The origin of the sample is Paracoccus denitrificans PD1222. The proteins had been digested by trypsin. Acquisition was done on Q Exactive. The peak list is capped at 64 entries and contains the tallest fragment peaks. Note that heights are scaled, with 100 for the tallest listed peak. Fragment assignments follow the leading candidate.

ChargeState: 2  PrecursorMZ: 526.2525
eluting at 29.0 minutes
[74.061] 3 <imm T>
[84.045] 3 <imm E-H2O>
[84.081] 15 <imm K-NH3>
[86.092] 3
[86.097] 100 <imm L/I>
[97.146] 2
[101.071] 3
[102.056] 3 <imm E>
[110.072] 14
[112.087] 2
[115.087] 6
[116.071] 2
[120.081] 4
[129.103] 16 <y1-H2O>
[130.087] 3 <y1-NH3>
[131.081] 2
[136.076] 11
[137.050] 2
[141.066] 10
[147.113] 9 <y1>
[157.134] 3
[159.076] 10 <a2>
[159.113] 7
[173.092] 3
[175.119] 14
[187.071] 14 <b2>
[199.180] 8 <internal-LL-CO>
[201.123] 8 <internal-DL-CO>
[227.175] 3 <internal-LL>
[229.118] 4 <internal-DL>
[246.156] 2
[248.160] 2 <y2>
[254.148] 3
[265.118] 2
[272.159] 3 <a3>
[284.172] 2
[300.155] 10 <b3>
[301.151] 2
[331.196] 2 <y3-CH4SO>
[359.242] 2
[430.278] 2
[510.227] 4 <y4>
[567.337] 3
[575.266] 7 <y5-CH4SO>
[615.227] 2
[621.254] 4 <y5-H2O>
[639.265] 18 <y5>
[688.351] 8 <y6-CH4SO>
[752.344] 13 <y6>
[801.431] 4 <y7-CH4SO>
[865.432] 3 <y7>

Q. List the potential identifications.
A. ADLLEDM(ox)TK 0.99